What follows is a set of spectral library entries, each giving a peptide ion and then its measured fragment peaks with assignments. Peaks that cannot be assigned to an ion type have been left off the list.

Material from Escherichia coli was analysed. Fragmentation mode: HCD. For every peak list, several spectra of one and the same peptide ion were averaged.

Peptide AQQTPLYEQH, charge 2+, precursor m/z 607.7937
101.071	46	imm. Q
102.055	16	imm. E
110.071	66	imm. H
136.076	100	imm. Y
156.077	93	y1
183.077	63	b2-NH3
200.103	97	b2
266.126	29	y2-H2O
267.109	53	y2-NH3
284.136	23	y2
311.135	13	b3-NH3
328.161	20	b3
374.208	24	int PLY
395.167	25	y3-H2O
413.178	31	y3
421.173	15	int YEQ
475.257	16	int TPLY
503.251	34	int PLYE
576.241	44	y4
631.310	23	int PLYEQ
689.326	15	y5
786.378	56	y6
Chance of being right: 99%

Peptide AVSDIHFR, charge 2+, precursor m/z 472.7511
110.072	22	imm. H
112.087	4	imm. R-NH3
120.081	13	imm. F
143.118	100	a2
158.093	7	y1-NH3
169.097	2	int VS-H2O
171.113	28	b2
175.119	38	y1
187.108	3	int VS
203.067	3	int SD
251.150	5	int IH
258.145	7	b3
285.135	4	int HF
286.669	7	y4²⁺
305.161	3	y2-NH3
322.188	13	y2
344.183	4	y5²⁺
373.172	4	b4
378.693	3	y6-H2O²⁺
387.699	13	y6²⁺
437.233	3	y7²⁺
442.222	7	y3-NH3
453.210	7	int SDIH
459.247	22	y3
555.305	4	y4-NH3
572.332	36	y4
687.358	13	y5
756.381	4	y6-H2O
757.365	6	y6-NH3
774.390	78	y6
873.458	4	y7
Chance of being right: 99%

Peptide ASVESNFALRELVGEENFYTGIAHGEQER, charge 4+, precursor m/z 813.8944
229.119	28	int VE
240.134	62	b3-H2O
378.175	27	y6²⁺
432.221	22	y3
498.749	20	y9²⁺
549.269	23	y10²⁺
602.806	17	b11²⁺
618.283	66	y5
630.800	30	y11²⁺
704.338	18	y12²⁺
755.346	76	y6
761.360	26	y13²⁺
826.381	91	y7
918.920	66	y16²⁺
939.467	14	y8
956.138	37	y25³⁺
968.448	30	y17²⁺
996.489	78	y9
999.152	31	y26³⁺
999.480	67	y26³⁺ isotope
1097.534	100	y10
1204.606	20	b11
1205.601	22	b22-NH3²⁺
1260.602	52	y11
1317.688	16	b12
1318.696	17	b12 isotope
1407.666	19	y12
Chance of being right: 99%